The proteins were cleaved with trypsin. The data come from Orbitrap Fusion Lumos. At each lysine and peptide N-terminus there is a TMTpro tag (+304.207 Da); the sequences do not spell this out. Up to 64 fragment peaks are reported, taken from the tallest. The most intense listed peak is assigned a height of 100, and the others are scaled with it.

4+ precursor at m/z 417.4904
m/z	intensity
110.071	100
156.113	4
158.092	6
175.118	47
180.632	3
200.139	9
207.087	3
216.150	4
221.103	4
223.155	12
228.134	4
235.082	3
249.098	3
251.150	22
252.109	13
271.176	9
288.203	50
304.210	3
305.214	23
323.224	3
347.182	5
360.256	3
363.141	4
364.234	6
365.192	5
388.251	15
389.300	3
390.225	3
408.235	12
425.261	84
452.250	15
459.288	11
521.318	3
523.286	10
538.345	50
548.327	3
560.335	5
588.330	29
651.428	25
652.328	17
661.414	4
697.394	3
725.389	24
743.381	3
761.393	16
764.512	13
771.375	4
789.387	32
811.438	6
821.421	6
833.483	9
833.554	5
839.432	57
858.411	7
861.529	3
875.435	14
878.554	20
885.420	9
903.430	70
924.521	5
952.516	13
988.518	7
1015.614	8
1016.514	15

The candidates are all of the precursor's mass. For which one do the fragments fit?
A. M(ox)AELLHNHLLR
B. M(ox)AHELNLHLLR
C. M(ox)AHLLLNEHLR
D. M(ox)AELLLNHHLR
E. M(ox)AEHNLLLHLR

M(ox)AEHNLLLHLR (E). How many b and y ions does each candidate match? 7 for A, 9 for B, 5 for C, 7 for D and 14 for E.

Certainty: very high, 99%
Assigned peaks:
110.071,imm(H)
158.092,y1-NH3
175.118,y1
200.139,int NL-CO
223.155,int LH-CO
228.134,int NL
251.150,int LH
252.109,int HN
271.176,y2-NH3
288.203,y2
305.214,tag ion
364.234,int LLH
365.192,int HNL
408.235,y3-NH3
425.261,y3
452.250,b1
459.288,b2-CH4SO
521.318,y4-NH3
523.286,b2
538.345,y4
588.330,b3-CH4SO
651.428,y5
652.328,b3
725.389,b4-CH4SO
761.393,a4
764.512,y6
771.375,b4-H2O
789.387,b4
839.432,b5-CH4SO
861.529,y7-NH3
875.435,a5
878.554,y7
885.420,b5-H2O
903.430,b5
952.516,b6-CH4SO
988.518,a6
1015.614,y8
1016.514,b6